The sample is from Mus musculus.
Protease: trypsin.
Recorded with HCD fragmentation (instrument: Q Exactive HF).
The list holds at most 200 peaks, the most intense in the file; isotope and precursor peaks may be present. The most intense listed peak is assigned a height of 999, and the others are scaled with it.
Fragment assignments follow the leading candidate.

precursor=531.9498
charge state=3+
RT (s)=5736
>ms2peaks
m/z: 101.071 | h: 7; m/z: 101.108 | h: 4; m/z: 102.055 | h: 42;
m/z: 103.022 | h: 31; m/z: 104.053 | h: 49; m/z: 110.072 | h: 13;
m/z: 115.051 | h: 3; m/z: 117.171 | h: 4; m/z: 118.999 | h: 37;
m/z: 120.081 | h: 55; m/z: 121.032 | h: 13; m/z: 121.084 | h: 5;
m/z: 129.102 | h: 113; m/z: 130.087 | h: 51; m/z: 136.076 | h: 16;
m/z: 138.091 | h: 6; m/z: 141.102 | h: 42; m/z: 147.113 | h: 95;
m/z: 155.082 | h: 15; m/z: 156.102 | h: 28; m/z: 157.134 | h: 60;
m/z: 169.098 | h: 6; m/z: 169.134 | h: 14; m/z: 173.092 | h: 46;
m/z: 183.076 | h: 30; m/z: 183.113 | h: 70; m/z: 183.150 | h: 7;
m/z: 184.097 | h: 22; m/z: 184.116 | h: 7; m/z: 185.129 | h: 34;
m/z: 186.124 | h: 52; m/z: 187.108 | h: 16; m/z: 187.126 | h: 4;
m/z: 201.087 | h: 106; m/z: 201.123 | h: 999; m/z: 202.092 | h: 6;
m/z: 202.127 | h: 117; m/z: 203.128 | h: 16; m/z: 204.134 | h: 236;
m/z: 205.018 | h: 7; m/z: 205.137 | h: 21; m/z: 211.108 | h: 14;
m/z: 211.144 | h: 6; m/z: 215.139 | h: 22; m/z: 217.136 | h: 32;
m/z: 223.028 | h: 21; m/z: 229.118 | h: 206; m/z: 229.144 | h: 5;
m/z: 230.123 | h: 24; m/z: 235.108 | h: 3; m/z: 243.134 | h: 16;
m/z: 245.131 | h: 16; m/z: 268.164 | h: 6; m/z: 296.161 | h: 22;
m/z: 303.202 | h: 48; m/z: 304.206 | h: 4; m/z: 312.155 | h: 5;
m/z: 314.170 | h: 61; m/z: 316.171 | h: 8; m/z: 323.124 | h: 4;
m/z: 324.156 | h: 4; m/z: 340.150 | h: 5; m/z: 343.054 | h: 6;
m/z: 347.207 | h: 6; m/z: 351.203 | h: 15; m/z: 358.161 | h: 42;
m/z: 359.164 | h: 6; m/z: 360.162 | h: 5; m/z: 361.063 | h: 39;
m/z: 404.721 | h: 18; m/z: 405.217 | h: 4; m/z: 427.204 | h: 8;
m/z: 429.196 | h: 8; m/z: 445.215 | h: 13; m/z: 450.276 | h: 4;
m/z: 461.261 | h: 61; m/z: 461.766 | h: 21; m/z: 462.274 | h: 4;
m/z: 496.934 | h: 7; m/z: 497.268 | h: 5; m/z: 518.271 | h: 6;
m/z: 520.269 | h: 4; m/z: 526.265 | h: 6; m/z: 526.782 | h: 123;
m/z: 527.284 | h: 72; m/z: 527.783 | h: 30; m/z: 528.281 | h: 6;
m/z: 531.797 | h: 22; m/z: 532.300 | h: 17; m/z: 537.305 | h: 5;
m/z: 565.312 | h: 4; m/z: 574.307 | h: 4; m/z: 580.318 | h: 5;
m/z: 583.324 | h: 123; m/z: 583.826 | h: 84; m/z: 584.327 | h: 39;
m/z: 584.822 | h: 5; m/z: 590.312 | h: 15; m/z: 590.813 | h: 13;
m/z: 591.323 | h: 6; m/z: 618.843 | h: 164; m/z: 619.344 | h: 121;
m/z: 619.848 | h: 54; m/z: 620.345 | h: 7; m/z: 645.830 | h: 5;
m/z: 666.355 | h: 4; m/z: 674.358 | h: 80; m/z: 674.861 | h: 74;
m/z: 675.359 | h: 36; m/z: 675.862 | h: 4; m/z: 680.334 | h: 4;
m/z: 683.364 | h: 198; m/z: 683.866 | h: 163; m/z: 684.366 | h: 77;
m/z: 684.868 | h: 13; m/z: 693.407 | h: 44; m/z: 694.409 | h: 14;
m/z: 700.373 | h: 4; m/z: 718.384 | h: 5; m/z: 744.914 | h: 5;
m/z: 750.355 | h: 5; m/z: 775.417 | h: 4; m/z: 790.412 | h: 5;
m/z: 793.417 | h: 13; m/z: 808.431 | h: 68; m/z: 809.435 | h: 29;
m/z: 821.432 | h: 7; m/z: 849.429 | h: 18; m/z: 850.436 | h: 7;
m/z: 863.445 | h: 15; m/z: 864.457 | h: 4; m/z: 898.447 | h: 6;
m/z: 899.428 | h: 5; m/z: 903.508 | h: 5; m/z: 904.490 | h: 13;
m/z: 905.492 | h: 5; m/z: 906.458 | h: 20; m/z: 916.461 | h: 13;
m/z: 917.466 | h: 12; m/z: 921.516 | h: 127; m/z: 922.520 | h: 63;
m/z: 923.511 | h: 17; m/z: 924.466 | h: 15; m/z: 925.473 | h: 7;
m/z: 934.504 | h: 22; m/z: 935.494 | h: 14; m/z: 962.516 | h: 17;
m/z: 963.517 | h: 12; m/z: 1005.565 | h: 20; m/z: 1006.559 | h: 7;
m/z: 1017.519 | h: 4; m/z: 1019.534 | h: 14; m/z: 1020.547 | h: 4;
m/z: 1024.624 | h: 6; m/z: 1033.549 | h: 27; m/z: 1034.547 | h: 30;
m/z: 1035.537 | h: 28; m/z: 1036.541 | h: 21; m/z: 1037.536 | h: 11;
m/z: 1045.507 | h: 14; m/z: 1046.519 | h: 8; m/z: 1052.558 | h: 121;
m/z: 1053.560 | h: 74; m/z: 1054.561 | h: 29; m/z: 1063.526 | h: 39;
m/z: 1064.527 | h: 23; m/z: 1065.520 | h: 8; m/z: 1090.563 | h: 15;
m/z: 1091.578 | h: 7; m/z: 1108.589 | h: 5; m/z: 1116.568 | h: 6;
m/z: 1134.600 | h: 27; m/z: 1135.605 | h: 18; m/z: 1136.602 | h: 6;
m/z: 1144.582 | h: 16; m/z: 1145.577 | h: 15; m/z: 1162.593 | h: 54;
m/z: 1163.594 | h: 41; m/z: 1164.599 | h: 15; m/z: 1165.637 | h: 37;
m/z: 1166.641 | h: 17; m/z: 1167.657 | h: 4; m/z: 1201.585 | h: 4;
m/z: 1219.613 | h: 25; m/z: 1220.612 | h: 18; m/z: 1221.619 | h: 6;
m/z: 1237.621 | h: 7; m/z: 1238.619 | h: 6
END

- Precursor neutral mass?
  Subtract 1.00728 from the m/z and multiply the result by 3: 1592.828 Da.

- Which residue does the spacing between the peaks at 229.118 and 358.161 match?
  The distance between the peaks is 129.043, which fits the residue mass of glutamate (E), 129.043.

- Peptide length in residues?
  Number of residues: 14.

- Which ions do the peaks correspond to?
  y1 +K 147.113 | y2 +G 204.134 | y3 +V 303.202 | y4 +F 450.276 | y5 +S 537.305 | y6 +R 693.407 | y6++ 347.207 | y7 +D 808.431 | y7++ 404.721 | y8 +L 921.516 | y8++ 461.261 | y9 +M 1052.558 | y9++ 526.782 | y10 +L 1165.637 | y10++ 583.324 | y11++ +A 618.843 | y12++ +E 683.364 | b2 +DL 229.118 | b3 +E 358.161 | b4 +A 429.196 | y1-H2O 129.102 | y1-NH3 130.087 | y2-H2O 186.124 | y2-NH3 187.108 | y8-H2O 903.508 | y8-NH3 904.490 | y9-H2O 1034.547 | y9-NH3 1035.537 | y9-NH3++ 518.271 | y12-H2O++ 674.358 | b2-H2O 211.108 | b3-H2O 340.150 | a2 201.123 | int. AL-CO 157.134 | int. EA-CO 173.092 | int. EA-H2O 183.076 | int. AL 185.129 | int. EA 201.087 | int. LE-CO 215.139 | int. LM-CO 217.136 | int. SF 235.108 | int. LE 243.134 | int. LM 245.131 | int. LEA-H2O 296.161 | int. LEA 314.170 | int. ALM 316.171 | int. EALM 445.215 | Imm-K 101.108 | Imm-E 102.055 | Imm-M 104.053 | Imm-F 120.081 | Imm-F iso1 121.084 | y2-H2O iso1 187.126 | int. EA iso1 202.092 | a2 iso1 202.127 | a2 iso2 203.128 | y2 iso1 205.137 | b2 iso1 230.123 | y3 iso1 304.206 | b3 iso1 359.164 | y8++ iso1 461.766 | y9++ iso1 527.284 | y9++ iso2 527.783 | y9++ iso3 528.281 | y10++ iso1 583.826 | y10++ iso2 584.327 | y11++ iso1 619.344 | y11++ iso2 619.848 | y11++ iso3 620.345 | y12-H2O++ iso1 674.861 | y12-H2O++ iso2 675.359 | y12-H2O++ iso3 675.862 | y12++ iso1 683.866 | y12++ iso2 684.366 | y12++ iso3 684.868 | y6 iso1 694.409 | y7 iso1 809.435 | y8-NH3 iso1 905.492 | y8 iso1 922.520 | y9-NH3 iso1 1036.541 | y9-NH3 iso2 1037.536 | y9 iso1 1053.560 | y9 iso2 1054.561 | y10 iso1 1166.641

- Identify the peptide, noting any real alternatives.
  - DLEALMLDRSFVGK (almost certain)

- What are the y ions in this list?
  y1, y2, y3, y4, y5, y6, y7, y8, y9, y10, y11 and y12.

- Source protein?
  Phosphoglucomutase-1 (Pgm1, Q9D0F9), residues 444 to 457.